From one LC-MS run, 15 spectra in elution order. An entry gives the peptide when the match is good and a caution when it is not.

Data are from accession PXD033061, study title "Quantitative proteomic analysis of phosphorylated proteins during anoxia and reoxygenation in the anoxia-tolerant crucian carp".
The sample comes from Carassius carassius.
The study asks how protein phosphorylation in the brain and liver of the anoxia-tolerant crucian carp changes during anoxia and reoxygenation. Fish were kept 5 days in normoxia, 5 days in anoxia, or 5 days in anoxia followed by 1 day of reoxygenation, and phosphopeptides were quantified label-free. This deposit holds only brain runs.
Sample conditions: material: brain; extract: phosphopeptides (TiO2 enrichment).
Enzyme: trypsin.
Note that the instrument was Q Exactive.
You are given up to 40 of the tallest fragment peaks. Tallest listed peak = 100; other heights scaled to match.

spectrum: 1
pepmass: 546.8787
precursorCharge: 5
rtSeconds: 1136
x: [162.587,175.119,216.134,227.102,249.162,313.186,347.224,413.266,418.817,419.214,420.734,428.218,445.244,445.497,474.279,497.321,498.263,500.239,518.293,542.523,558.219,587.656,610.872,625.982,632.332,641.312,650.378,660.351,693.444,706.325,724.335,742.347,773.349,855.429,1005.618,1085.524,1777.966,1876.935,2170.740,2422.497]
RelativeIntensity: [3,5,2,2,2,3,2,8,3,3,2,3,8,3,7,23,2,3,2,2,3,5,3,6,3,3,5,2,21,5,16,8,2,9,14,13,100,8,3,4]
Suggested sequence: KSGHGSSTLPES(+79.97)FDSKPSKPVPKPR (0.80); or KSGHGSSTLPESFDS(+79.97)KPSKPVPKPR (0.10)
Same sequence; the site is what is uncertain.
What each peak is (first sequence):
ion	m/z
y16-H3PO4+	1777.966
y4+	497.321
y6+	693.444
b8-H2O+	724.335
y9+	1005.618
b9+	855.429
b8+	742.347
y16+++	625.982
y1+	175.119
b9++	428.218
y11++	610.872
SKP internal	313.186
b9-H2O++	419.214
b2+	216.134
PE internal	227.102
y6++	347.224
y4++	249.162

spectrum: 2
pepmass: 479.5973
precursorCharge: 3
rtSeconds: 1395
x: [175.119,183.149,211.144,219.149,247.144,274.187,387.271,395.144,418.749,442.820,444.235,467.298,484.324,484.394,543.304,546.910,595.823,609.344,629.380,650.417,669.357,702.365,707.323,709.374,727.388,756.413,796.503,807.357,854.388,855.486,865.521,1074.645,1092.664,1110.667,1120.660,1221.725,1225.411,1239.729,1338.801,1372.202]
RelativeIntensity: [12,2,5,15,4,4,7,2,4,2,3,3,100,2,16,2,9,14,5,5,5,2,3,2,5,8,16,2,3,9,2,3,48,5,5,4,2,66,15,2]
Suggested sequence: VFARS(+79.97)PSKPLVR (0.99)
Elemental formula: C62H106N19O18P
Matched intensity: 78%
What each peak is:
ion	m/z
y4+	484.324
y11-H3PO4+	1239.729
y10-H3PO4+	1092.664
b5-H3PO4+	543.304
y7+	796.503
a2+	219.149
y1+	175.119
b8-H3PO4+	855.486
y10++	595.823
y3+	387.271
b7-H3PO4+	727.388
y11++	669.357
PL internal	211.144
b2+	247.144
y2+	274.187
y4-NH3+	467.298
b7-H2O+	807.357
PL-CO internal	183.149
ARS(+79.97) internal	395.144
y8-H3PO4+	865.521

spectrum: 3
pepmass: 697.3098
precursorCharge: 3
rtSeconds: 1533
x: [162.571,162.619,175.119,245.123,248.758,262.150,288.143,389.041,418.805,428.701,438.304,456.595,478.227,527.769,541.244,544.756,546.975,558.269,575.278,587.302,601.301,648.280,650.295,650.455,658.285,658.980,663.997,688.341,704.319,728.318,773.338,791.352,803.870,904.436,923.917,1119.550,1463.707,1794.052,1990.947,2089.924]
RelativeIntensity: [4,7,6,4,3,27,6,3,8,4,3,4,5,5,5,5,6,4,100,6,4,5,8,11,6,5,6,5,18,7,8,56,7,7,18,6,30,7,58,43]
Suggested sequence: KQEFRS(+79.97)DTNLSEPSESR (0.65); or KQEFRSDT(+79.97)NLSEPSESR (0.35)
Same sequence; the site is what is uncertain.
What each peak is (first sequence):
ion	m/z
y5+	575.278
y7+	791.352
p+	2089.924
y2+	262.150
y6+	704.319
b10++	650.295
y7-H2O+	773.338
y8+	904.436
y14-H3PO4++	803.870
y1+	175.119
y5++	288.143
y4+	478.227
b9-H3PO4++	544.756
b10-H3PO4++	601.301
y2-NH3+	245.123

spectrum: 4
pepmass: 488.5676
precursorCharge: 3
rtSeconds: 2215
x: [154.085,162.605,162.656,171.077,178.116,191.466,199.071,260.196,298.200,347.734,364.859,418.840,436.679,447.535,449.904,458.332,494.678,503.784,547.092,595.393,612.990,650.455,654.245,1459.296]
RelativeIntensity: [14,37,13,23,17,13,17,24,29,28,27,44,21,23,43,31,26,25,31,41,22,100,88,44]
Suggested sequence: QSSGS(+79.97)QDVHVVLK (0.75); or QSS(+79.97)GSQDVHVVLK (0.10)
Same sequence; the site is what is uncertain.
What each peak is (first sequence):
ion	m/z
y5+	595.393
y4+	458.332
y5++	298.200
y6++	347.734
b9-H2O++	494.678
y9-H3PO4++	503.784
y2+	260.196
b2-NH3+	199.071

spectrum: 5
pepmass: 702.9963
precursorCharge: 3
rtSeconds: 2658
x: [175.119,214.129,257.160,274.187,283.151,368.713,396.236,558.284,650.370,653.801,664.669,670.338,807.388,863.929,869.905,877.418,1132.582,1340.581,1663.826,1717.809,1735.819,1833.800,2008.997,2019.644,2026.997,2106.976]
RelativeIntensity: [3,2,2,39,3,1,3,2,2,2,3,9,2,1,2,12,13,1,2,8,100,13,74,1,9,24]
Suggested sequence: RGS(+79.97)LPSRPSPDLC(+57.02)GSADVR (0.90)
Elemental formula: C82H140N29O32PS
Matched intensity: 68%
What each peak is:
ion	m/z
b17-H3PO4+	1735.819
y2+	274.187
p+	2106.976
b11-H3PO4+	1132.582
b17+	1833.800
y8+	877.418
p-H3PO4+++	670.338
b4-H3PO4+	396.236
b3-H3PO4+	283.151
y1+	175.119
y15++	807.388
y2-NH3+	257.160
b2+	214.129
b7-H3PO4++	368.713
y16++	863.929

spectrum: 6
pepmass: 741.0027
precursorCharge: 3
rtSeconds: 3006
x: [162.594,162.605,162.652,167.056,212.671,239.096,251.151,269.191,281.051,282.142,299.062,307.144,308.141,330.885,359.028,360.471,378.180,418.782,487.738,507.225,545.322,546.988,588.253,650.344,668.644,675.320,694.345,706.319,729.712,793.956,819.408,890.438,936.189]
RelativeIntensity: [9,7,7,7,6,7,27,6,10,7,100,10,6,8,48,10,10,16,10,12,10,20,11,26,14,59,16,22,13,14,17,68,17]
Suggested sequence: QHTS(+79.97)PAAPTTSTAALAQEAC(+57.02)K (0.70); or QHT(+79.97)SPAAPTTSTAALAQEAC(+57.02)K (0.10)
Same sequence; the site is what is uncertain.
What each peak is (first sequence):
ion	m/z
y8+	890.438
b7-H3PO4+	675.320
y6+	706.319
y7+	819.408
y4+	507.225
y2+	307.144
b10-H3PO4++	487.738
y3+	378.180

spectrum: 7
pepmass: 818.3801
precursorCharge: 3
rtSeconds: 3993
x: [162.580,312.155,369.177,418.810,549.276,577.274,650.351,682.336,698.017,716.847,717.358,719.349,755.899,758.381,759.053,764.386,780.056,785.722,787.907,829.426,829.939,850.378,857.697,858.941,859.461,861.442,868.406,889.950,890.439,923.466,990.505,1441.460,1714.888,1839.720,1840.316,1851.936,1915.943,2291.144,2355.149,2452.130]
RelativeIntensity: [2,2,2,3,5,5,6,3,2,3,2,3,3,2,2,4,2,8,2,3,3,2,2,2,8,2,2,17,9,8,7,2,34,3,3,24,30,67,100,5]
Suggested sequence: S(+79.97)IEGAHGFSPRPVDM(+15.99)SNVTLSR (0.90)
Elemental formula: C100H162N31O37PS
Matched intensity: 31%
What each peak is:
ion	m/z
y16-CH4SO+	1714.888
y17+	1915.943
y16++	889.950
p-H3PO4+++	785.722
y8-CH4SO+	859.461
y8+	923.466
b6-H3PO4+	577.274
b14-H3PO4++	716.847
y15++	861.442
b3-H3PO4+	312.155
y14++	787.907
b9-H3PO4+	868.406
b4-H3PO4+	369.177

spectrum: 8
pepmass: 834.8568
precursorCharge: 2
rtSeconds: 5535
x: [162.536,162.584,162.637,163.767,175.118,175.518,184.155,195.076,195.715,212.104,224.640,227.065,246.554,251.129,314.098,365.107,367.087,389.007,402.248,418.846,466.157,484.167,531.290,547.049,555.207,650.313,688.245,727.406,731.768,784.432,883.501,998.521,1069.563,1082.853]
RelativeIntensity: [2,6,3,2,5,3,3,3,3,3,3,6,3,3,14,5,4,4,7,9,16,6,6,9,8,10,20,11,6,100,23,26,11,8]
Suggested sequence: (+42.01)-S(+79.97)DSSTADVGPVEAGVR (0.50); or (+42.01)-SDS(+79.97)STADVGPVEAGVR (0.40); or (+42.01)-SDSS(+79.97)TADVGPVEAGVR (0.05)
Same sequence; the site is what is uncertain.
What each peak is (first sequence):
ion	m/z
y8+	784.432
y10+	998.521
y9+	883.501
b7-H3PO4+	688.245
b3-H3PO4+	314.098
y11+	1069.563
y7+	727.406
y4+	402.248
b2-H3PO4+	227.065
y5+	531.290
y1+	175.118

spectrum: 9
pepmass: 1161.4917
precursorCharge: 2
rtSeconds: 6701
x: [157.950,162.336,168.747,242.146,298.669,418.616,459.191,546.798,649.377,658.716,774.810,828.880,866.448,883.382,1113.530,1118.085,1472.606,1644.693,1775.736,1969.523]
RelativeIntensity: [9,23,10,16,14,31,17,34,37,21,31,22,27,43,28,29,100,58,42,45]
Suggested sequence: AQFEAMATSNMQETEEWYR (0.60)
What each peak is:
ion	m/z
y11+	1472.606
y13+	1644.693
y6+	883.382
y14+	1775.736
b4-NH3+	459.191

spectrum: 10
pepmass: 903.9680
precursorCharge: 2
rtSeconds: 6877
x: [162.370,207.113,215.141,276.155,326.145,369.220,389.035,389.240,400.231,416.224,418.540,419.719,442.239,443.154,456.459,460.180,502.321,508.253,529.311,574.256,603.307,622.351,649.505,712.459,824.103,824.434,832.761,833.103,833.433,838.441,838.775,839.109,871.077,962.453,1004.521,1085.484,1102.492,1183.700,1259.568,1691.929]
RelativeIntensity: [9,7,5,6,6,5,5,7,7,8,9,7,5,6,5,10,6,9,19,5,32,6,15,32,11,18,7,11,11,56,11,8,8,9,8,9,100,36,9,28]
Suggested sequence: QNTLS(+79.97)PTTTAPILLEK (0.65); or QNT(+79.97)LSPTTTAPILLEK (0.25)
Same sequence; the site is what is uncertain.
What each peak is (first sequence):
ion	m/z
y11+	1183.700
y6+	712.459
y3+	389.240
y4+	502.321
y2+	276.155
b3-H2O+	326.145

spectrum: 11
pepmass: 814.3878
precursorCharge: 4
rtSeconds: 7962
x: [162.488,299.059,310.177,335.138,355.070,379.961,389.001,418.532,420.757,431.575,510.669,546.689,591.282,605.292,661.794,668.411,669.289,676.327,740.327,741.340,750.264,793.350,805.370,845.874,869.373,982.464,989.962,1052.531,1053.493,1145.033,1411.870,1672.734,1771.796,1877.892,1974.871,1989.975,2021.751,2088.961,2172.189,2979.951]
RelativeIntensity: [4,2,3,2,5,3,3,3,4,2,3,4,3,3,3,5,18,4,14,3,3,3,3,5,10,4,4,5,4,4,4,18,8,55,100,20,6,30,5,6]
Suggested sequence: VTQRELSNEHVT(+79.97)ESVADLLALEAPM(+15.99)DYK (0.35); or VTQRELS(+79.97)NEHVTESVADLLALEAPM(+15.99)DYK (0.30); or VT(+79.97)QRELSNEHVTESVADLLALEAPM(+15.99)DYK (0.15); or VTQRELSNEHVTES(+79.97)VADLLALEAPM(+15.99)DYK (0.10)
Same sequence; the site is what is uncertain.
What each peak is (first sequence):
ion	m/z
b17-H3PO4+	1877.892
b18+	2088.961
b14-H2O+	1672.734
y5+	669.289
y6+	740.327
y7+	869.373
b15-H2O+	1771.796
b19-H3PO4++	1052.531
b14++	845.874
y8+	982.464
y9+	1053.493
y6-CH4SO+	676.327
y5-CH4SO+	605.292
y7-CH4SO+	805.370
b13-H2O++	793.350
y2+	310.177

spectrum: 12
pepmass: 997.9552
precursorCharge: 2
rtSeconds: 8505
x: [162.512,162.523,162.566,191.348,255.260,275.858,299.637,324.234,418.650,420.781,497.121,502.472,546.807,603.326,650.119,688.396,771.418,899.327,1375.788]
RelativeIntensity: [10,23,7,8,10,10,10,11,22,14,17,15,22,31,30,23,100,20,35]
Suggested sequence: S(+79.97)SS(+79.97)PTPPPLSIPAPPAYR (0.20); or SS(+79.97)S(+79.97)PTPPPLSIPAPPAYR (0.15); or SSS(+79.97)PT(+79.97)PPPLSIPAPPAYR (0.10)
Same sequence; the site is what is uncertain.
What each peak is (first sequence):
ion	m/z
y7+	771.418
y13+	1375.788
y5+	603.326
y13++	688.396

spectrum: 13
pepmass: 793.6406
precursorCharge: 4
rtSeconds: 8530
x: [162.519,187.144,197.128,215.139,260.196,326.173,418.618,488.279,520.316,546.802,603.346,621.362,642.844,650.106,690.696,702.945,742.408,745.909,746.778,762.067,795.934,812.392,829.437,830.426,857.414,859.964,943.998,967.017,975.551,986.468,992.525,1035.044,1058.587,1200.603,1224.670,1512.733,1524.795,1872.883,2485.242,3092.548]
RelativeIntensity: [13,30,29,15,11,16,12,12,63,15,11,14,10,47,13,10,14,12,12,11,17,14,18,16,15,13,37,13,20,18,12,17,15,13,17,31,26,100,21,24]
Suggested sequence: ITELDKELEEVTMQLQDT(+79.97)PEKTPYIK (0.90)
Elemental formula: C136H224N31O51PS
Matched intensity: 50%
What each peak is:
ion	m/z
y15+	1872.883
y4+	520.316
y12+	1512.733
a2+	187.144
b2-H2O+	197.128
y8+	975.551
y16++	986.468
b7+	829.437
b3-H2O+	326.173
b2+	215.139
y9-H3PO4+	1058.587
y5+	621.362
b10+	1200.603
y8++	488.279
y2+	260.196
y5-H2O+	603.346

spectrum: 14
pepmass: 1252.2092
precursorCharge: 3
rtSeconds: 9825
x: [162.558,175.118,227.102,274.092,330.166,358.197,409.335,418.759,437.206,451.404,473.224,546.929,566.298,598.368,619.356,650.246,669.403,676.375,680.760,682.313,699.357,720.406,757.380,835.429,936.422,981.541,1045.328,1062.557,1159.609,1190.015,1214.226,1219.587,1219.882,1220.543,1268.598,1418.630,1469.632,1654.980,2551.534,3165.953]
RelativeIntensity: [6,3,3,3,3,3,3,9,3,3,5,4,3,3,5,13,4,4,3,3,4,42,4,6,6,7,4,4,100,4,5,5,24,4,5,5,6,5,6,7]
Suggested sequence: (+42.01)-TTIDYSVWDHIEVS(+79.97)DDEDDTHPNIDTPSLFR (0.40); or (+42.01)-TTIDYS(+79.97)VWDHIEVSDDEDDTHPNIDTPSLFR (0.35); or (+42.01)-TTIDY(+79.97)SVWDHIEVSDDEDDTHPNIDTPSLFR (0.15)
Same sequence; the site is what is uncertain.
What each peak is (first sequence):
ion	m/z
y10+	1159.609
y6+	720.406
y7+	835.429
y16++	936.422
y5+	619.356
b4+	473.224
y9+	1062.557
y12++	699.357
b3+	358.197
TID internal	330.166
b2-H2O+	227.102
y1+	175.118

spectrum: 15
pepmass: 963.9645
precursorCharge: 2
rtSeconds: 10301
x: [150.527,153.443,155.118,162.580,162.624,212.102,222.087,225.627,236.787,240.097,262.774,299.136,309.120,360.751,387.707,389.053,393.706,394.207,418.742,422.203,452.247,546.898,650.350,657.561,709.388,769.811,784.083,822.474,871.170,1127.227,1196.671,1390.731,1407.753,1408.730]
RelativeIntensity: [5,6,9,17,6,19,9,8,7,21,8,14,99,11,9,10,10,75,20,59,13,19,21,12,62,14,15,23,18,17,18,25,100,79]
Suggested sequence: (-17.03)-QQS(+79.97)IPNSSSLLGSLFGTK (0.85)
Elemental formula: C81H132N21O31P
Matched intensity: 54%
What each peak is:
ion	m/z
y14+	1407.753
b3-H3PO4+	309.120
y7+	709.388
b4-H3PO4+	422.203
y14-NH3+	1390.731
y8+	822.474
b2+	240.097
a2+	212.102
y12+	1196.671
PNS internal	299.136
y4+	452.247
b2-H2O+	222.087